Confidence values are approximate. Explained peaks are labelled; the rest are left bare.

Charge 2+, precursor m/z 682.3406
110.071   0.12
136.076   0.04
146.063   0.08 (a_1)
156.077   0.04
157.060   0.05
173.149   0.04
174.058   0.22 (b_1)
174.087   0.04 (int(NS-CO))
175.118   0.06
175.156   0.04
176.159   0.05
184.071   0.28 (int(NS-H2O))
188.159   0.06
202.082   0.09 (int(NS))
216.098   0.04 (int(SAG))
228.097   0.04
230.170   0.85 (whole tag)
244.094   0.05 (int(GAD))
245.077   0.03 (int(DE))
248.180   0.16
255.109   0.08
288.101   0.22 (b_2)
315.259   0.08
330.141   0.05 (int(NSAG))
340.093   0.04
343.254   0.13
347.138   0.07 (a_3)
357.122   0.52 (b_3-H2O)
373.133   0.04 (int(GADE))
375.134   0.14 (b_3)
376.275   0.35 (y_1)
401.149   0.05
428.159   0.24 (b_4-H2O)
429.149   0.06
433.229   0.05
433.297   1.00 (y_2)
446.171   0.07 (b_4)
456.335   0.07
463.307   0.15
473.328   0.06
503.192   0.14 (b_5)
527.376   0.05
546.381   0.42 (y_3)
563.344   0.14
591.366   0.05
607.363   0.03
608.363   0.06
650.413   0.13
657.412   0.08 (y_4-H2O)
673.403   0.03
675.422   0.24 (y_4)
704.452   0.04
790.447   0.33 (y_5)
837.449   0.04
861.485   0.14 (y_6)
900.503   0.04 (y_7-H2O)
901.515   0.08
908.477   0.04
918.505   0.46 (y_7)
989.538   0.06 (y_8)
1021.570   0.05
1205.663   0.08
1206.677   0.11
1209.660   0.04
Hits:
- (+42.01)-MNSAGADEIGK(+229.16), 99%
Theoretical neutral mass: 1362.6652 Da
Mass error: +1.0 ppm
Matched intensity: 72%
Bonds covered: 10 of 10
Protein: DAZ-associated protein 1 (Dazap1, Q9JII5)
Species: Mus musculus
Order taken from the database: none

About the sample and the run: Species in the dataset: Homo sapiens and Mus musculus. The protein sample was treated with trypsin for digestion. For these spectra the fragmentation method was HCD.